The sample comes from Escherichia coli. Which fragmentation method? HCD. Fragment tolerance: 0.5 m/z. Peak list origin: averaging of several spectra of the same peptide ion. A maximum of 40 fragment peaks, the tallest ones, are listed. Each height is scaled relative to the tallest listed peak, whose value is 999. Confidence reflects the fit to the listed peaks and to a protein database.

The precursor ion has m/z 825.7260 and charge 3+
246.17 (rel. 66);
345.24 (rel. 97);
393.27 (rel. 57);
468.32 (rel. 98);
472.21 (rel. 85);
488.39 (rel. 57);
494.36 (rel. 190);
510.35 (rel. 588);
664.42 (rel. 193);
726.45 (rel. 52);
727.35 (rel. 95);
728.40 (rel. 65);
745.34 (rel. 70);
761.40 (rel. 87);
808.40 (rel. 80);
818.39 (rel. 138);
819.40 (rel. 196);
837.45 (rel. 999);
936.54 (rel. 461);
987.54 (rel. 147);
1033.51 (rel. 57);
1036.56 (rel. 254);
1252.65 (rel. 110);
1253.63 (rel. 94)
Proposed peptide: GSSFTLNAGDTATDTTVN(deam)GGLFTAR - 90%
Explained intensity: 34% | From protein: Antigen 43 (flu, P39180) | Residues: 420-444
Fragment ions: 1036.56: y10+, 819.40: y8-NH3+, 664.42: y6+, 494.36: y4+, 818.39: b9-NH3+ or y8-H2O+, 1252.65: y12+, 468.32: y9++, 1253.63: y12+ isotope, 761.40: b8-NH3+, 246.17: y2+, 1033.51: b11-H2O+